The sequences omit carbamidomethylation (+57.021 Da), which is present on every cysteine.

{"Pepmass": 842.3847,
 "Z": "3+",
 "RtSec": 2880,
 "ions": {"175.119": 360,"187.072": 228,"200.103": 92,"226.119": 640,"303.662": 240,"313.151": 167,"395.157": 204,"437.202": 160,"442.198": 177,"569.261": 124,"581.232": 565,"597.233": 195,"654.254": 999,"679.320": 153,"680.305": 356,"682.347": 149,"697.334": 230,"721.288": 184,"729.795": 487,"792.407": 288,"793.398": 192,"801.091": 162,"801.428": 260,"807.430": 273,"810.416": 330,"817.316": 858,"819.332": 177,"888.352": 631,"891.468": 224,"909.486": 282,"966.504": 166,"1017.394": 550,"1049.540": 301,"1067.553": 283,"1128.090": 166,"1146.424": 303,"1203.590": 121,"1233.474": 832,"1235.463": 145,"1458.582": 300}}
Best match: QPGEWVIVGTPQSEEAYGCMMR
Conf.: 0.99
Calculated mass: 2524.1185 Da
Precursor error: +5.4 ppm
Matched intensity: 79%
Cleavages seen: 14 of 21
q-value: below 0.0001
Observed mass: 2524.132 Da
Residues the ladder does not order: Q1-P2, G3-V6, P11-Q12, S13-E14
Ion assignments: y1 = 175.119; internal GE = 187.072; b2 = 226.119; internal PQS = 313.151; b4-NH3 = 395.157; y3 = 437.202; b5-NH3 = 581.232; y4 = 597.233; y5 = 654.254; b6-H2O = 679.320; b6-NH3 = 680.305; b6 = 697.334; y12-NH3++ = 721.288; y12++ = 729.795; b7-H2O = 792.407; b7 = 810.416; y6 = 817.316; y7 = 888.352; b8-H2O = 891.468; b8 = 909.486; b9 = 966.504; y8 = 1017.394; b10-H2O = 1049.540; b10 = 1067.553; y10 = 1233.474; y12 = 1458.582

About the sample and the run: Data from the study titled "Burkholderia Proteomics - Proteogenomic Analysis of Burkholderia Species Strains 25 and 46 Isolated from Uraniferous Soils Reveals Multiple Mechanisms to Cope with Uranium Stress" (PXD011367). Material from Burkholderia sp. H5.7(2011) was analysed. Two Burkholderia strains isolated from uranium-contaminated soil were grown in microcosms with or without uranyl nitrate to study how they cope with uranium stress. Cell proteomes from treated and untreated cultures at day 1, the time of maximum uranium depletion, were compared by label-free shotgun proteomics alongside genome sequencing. Experimental condition: strain: SRS-46; genome: SAMN08567954; material: cells; treatment: untreated (no uranium); dose: 0 µM uranium; time: 1 day; medium: 4 M medium with 0.04% yeast extract. Enzyme used for proteolysis: trypsin. The mass spectrometer was Q Exactive.